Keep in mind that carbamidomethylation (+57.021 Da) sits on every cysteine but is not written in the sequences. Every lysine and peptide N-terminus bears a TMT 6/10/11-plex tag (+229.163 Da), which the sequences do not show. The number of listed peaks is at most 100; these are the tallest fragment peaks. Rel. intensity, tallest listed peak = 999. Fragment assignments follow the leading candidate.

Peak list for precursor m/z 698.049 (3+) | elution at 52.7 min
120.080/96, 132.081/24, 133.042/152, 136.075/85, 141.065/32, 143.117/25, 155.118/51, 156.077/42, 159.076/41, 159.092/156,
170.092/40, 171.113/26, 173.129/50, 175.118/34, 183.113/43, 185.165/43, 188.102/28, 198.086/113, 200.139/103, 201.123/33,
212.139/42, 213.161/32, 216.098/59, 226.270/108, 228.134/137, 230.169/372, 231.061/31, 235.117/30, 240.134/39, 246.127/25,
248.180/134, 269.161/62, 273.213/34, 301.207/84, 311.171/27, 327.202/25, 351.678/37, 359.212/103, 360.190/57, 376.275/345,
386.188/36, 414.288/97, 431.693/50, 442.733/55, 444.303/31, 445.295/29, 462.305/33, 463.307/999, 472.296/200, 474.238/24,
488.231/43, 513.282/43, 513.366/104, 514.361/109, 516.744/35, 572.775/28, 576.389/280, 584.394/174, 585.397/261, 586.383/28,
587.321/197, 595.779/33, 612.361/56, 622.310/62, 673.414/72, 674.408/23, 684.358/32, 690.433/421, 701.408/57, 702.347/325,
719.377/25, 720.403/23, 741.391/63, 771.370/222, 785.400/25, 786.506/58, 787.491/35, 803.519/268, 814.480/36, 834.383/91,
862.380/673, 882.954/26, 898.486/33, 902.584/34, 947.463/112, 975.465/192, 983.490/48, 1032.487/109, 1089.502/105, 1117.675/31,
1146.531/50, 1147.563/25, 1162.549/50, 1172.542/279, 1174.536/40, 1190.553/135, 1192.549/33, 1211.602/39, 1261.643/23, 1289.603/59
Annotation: [(376.275, "y1"), (463.307, "y2"), (576.389, "y3"), (690.433, "y4"), (803.519, "y5"), (902.584, "y6"), (1117.675, "y9"), (359.212, "b1"), (472.296, "b2"), (587.321, "b3"), (702.347, "b4"), (862.380, "b5"), (975.465, "b6"), (1032.487, "b7"), (1089.502, "b8"), (1190.553, "b9"), (445.295, "y2-H2O"), (1172.542, "b9-H2O"), (444.303, "a2"), (834.383, "a5"), (947.463, "a6"), (141.065, "internal GT-H2O"), (143.117, "internal IG-CO"), (159.076, "internal GT"), (171.113, "internal IG"), (173.129, "internal TV-CO"), (183.113, "internal TV-H2O"), (185.165, "internal VL-CO"), (198.086, "internal GGT-H2O"), (200.139, "internal LN-CO"), (201.123, "internal TV"), (213.161, "internal VL"), (216.098, "internal GGT"), (228.134, "internal LN"), (231.061, "internal N[Deamidated]D"), (327.202, "internal VLN"), (133.042, "C(cam) immonium"), (230.169, "tag ion")]
First choice: EIN[Deamidated]DCIGGTVLNISK
Assignment confidence: 0.99
Runners-up: none close
Modifications: deamidation on N3
Calculated monoisotopic mass: 2091.1288 Da
Matched intensity: 64%
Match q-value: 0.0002
Organism: Homo sapiens
Order not fixed by the main ion series: none

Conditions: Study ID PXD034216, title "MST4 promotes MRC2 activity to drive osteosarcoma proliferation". Organism: Homo sapiens. The study examines how the kinase MST4 drives osteosarcoma cell proliferation. SaOS-2 osteosarcoma cells overexpressing MST4 were compared with empty-vector control cells (three dish replicates each) by TMT-labelled quantitative proteomics, with follow-up PRM validation and siRNA knockdown of candidate proteins. Conditions of this sample: strain: SaOS-2; material: osteosarcoma cells; tmt mix: MST4 overexpression and empty vector control, three replicates each. Protease for the digest: trypsin. Recorded with HCD fragmentation (instrument: Orbitrap Fusion).